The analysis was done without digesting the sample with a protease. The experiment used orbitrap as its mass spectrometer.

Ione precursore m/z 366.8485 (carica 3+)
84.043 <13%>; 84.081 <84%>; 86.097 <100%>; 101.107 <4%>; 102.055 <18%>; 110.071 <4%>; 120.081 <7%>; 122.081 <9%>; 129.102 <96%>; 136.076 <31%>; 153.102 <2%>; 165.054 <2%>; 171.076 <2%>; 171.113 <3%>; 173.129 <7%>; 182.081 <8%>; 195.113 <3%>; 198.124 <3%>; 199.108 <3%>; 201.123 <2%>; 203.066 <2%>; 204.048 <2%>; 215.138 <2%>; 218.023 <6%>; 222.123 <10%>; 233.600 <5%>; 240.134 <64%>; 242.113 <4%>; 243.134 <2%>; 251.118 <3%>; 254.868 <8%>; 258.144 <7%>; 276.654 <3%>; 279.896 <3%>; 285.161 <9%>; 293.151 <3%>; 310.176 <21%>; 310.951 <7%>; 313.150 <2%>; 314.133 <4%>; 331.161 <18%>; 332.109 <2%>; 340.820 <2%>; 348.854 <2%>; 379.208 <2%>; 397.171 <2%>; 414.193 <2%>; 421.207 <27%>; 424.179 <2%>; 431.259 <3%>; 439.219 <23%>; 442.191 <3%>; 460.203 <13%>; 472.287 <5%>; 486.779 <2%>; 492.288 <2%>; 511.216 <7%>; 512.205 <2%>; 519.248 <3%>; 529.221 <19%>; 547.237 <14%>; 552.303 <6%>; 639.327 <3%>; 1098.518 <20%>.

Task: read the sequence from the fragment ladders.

The neutral mass is 1097.524 Da for the 3+ precursor at m/z 366.8485.

For the y series, read from the C-terminus and start from water plus a proton (19.018):
y1 182.081: +163.063 = Y
y2 310.176: +128.095 = K
y3 439.219: +129.043 = E
y4 552.303: +113.084 = L/I
Between the last y ion and the whole peptide (MH+): 546.23 = a gap (residues unknown)

b series, N-terminal residue first, counted from a proton (1.007):
b(n) 331.161: +330.154 = a gap (residues unknown)
b(n) 460.203: +129.042 = E
b(n) 547.237: +87.034 = S

Reading, N- to C-terminus: {330.154}ESLEKY (unresolved stretches are given as masses). Any L could be I.

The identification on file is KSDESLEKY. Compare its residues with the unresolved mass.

- KSD: calculated 330.154, observed 330.154
Peptide mass: 1097.524 Da (calculated).

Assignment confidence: 99%
Ions assigned: 86.097 = immonium L/I, 84.081 = immonium K-NH3, 240.134 = int EK-H2O, 136.076 = immonium Y, 421.207 = y3-H2O, 439.219 = y3, 310.176 = y2, 529.221 = b5-H2O, 102.055 = immonium E, 331.161 = b3, 547.237 = b5, 460.203 = b4, 84.043 = immonium E-H2O, 182.081 = y1, 258.144 = int EK, 173.129 = int SL-CO, 552.303 = y4, 101.107 = a1, 314.133 = b3-NH3, 293.151 = y2-NH3, 198.124 = b2-H2O, 199.108 = b2-NH3, 276.654 = y4^2, 442.191 = b4-H2O, 243.134 = int LE, 332.109 = int SDE, 203.066 = int SD, 201.123 = int SL, 313.150 = b3-H2O, 215.138 = int LE-CO